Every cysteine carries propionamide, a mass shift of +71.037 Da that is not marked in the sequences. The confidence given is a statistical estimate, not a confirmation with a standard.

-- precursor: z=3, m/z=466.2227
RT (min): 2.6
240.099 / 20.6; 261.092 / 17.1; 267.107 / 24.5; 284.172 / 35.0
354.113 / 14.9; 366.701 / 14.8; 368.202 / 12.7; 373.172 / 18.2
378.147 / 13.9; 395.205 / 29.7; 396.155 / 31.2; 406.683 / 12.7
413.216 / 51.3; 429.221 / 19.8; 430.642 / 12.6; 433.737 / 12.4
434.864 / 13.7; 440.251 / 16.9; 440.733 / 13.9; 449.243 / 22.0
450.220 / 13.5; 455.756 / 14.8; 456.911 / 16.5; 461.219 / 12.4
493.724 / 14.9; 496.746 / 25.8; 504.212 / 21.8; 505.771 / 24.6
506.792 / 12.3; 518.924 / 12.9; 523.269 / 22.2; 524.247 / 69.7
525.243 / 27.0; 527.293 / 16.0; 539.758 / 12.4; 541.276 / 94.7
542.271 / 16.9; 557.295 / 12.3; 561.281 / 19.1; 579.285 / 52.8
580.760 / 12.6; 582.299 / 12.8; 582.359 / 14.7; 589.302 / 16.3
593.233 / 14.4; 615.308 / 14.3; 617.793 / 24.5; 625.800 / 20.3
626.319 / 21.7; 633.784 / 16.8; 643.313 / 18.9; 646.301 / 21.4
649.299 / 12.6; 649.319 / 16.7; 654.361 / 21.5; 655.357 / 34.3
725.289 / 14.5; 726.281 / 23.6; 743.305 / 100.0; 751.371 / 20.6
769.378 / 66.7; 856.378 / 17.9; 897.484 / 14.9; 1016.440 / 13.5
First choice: (-18.01)-EQMEKDIQEHK (90%)
Modified residues: cyclisation to pyroglutamate on the N-terminus
Error: +0.7 ppm
Explained intensity: 54%
Bonds covered: 8 of 10
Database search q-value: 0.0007
Observed mass: 1395.646 Da
Marked peaks:
mz,ion
240.099,b2
261.092,ME internal
267.107,EH internal
284.172,y2
354.113,b3-NH3
373.172,EKD internal
395.205,y3-H2O
413.216,y3
440.733,y7-NH3(2+)
449.243,y7(2+)
504.212,MEKD internal
523.269,y4-H2O
524.247,y4-NH3
541.276,y4
579.285,y9(2+)
643.313,y10(2+)
654.361,y5
725.289,b6-H2O
726.281,b6-NH3
743.305,b6
751.371,y6-H2O
769.378,y6
856.378,b7
897.484,y7

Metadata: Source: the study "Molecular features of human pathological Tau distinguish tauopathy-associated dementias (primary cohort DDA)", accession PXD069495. Organism of origin: Homo sapiens. Cortex homogenised, sarkosyl-insoluble fraction isolated by ultracentrifugation, FASP trypsin digestion with acrylamide alkylation, C18 desalting; nanoElute C18 90 min gradient on timsTOF Pro in DDA-PASEF mode. Sample details: material: cerebral cortex; clinical group: Alzheimer disease; extract: sarkosyl-insoluble fraction. Peptides were produced with trypsin as the protease. Instrument: timsTOF Pro.